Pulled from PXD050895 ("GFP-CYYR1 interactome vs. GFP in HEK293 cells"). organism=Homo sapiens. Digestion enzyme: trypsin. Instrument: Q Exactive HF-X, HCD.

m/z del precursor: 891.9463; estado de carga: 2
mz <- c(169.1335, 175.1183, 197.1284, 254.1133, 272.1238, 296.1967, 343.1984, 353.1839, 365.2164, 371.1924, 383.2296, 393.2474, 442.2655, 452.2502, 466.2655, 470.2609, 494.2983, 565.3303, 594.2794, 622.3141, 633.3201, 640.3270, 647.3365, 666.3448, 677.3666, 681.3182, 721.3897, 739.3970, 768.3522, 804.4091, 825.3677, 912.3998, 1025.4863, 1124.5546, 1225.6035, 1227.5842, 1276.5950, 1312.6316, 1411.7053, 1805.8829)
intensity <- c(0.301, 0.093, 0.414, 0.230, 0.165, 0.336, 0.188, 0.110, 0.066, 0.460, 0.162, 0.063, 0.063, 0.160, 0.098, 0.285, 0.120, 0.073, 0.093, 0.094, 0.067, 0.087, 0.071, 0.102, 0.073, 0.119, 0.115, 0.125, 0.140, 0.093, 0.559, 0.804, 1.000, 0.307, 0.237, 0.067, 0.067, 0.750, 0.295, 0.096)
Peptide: SSPVVSTVLSGSSGSSSTR via the M+1 peak, 0.90
Modifications: none; Elemental formula: C71H124N22O31; Calculated mass: 1780.8803 Da; Explained intensity: 87%; Bond coverage: 13 of 18; Measured neutral mass: 1781.878 Da (M+1 peak); Residues whose order the peaks leave open: G14-T18
Annotation:
m/z 169.13: int. PV-CO
m/z 175.12: y1
m/z 197.13: int. PV
m/z 254.11: b3-H2O
m/z 272.12: b3
m/z 296.20: int. PVV
m/z 343.20: a4
m/z 353.18: b4-H2O
m/z 371.19: b4
m/z 383.23: int. SPVV
m/z 442.27: a5
m/z 452.25: b5-H2O
m/z 470.26: b5
m/z 594.28: y6
m/z 640.33: b7-H2O
m/z 681.32: y7
m/z 739.40: b8-H2O
m/z 768.35: y8
m/z 804.41: y17++
m/z 825.37: y9
m/z 912.40: y10
m/z 1025.49: y11
m/z 1124.55: y12
m/z 1225.60: y13
m/z 1312.63: y14
m/z 1411.71: y15